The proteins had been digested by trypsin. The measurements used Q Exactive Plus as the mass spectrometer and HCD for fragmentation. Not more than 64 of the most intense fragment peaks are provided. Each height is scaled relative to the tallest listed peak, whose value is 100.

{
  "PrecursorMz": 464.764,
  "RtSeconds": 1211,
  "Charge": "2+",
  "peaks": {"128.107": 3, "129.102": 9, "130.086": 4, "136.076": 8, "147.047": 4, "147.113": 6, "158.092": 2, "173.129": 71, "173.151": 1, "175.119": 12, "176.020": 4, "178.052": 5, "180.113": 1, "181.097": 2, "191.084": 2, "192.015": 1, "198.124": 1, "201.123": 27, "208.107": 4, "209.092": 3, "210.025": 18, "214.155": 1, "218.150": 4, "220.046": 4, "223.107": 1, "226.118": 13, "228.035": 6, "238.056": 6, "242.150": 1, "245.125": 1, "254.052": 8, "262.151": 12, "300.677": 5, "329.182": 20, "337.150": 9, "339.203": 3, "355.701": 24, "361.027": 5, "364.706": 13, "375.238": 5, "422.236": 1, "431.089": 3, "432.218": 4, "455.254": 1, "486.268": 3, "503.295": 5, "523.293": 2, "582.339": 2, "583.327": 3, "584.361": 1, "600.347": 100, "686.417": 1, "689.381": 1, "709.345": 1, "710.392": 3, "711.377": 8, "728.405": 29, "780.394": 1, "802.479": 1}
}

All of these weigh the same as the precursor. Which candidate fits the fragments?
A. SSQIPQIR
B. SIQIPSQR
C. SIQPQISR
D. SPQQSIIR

(C)
Matched b and y ion counts: 1 for A, 7 for B, 10 for C and 1 for D.

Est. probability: 0.99
Interpreted peaks:
- y5, 600.347
- a2, 173.129
- y6, 728.405
- b2, 201.123
- y6-H2O 2+, 355.701
- b3, 329.182
- y6 2+, 364.706
- internal-QP, 226.118
- y2, 262.151
- y1, 175.119
- y6-NH3, 711.377
- y4, 503.295
- y5 2+, 300.677
- y3, 375.238
- y4-NH3, 486.268
- y6-H2O, 710.392
- internal-IQP, 339.203
- y1-NH3, 158.092
- y5-H2O, 582.339
- y2-NH3, 245.125
- internal-QP-CO, 198.124
- internal-IQ-CO, 214.155
- internal-IQ, 242.150